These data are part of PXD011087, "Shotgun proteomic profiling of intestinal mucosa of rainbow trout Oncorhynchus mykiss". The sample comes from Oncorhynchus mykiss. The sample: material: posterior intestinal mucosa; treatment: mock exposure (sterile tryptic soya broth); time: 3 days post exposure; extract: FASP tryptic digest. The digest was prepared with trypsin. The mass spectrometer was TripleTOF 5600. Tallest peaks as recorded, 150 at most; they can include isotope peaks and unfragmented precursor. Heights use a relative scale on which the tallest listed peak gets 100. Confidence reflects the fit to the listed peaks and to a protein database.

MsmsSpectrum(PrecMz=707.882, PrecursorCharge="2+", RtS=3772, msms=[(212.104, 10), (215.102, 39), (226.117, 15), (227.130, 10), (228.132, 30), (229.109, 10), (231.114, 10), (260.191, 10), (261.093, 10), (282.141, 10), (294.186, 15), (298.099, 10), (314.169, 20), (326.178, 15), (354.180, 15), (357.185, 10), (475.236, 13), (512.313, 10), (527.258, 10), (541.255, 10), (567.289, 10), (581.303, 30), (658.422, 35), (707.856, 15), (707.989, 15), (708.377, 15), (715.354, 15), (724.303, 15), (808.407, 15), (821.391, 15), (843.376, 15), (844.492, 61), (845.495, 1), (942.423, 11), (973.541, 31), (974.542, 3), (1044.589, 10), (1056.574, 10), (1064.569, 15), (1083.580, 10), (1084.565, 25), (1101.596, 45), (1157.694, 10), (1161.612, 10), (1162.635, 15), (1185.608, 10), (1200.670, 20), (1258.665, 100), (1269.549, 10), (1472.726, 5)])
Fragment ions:
m/z 658.42: y6
m/z 844.49: y7 +W
m/z 973.54: y8 +E
m/z 1101.60: y9 +Q
m/z 1200.67: y10 +V
m/z 215.10: b2 +DV
m/z 314.17: b3 +V
m/z 1083.58: y9-H2O
m/z 1084.57: y9-NH3
m/z 845.50: y7 iso1
m/z 974.54: y8 iso1
Putative peptide: DVVQEWPLTTVK
Certainty: high
PTMs: none | Theoretical neutral mass: 1413.7504 Da | Observed mass: 1413.749 Da | Order taken from the database: D1-V2, P7-K12